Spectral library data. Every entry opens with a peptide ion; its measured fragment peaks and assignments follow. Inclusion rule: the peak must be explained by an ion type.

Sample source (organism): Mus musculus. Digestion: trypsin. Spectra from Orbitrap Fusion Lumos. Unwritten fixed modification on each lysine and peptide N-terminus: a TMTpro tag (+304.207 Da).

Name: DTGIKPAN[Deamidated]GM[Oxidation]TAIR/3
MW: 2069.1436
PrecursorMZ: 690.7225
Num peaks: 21
175.119 33 y1
305.214 14 whole tag
359.240 14 y3
420.241 24 b1
443.261 6 y4-NH3
460.287 6 y4
521.289 5 b2
578.311 11 b3
600.346 100 y6-CH4SO
664.344 28 y6
715.373 21 y7-CH4SO
779.372 7 y7
883.464 39 b12-NH3(2+)
947.464 11 y9
1095.702 10 a5
1123.697 50 b5
1291.786 11 b7
1315.759 9 y10-CH4SO
1379.766 7 y10
1406.814 28 b8
1586.918 21 y13-CH4SO
Assignment confidence: 99%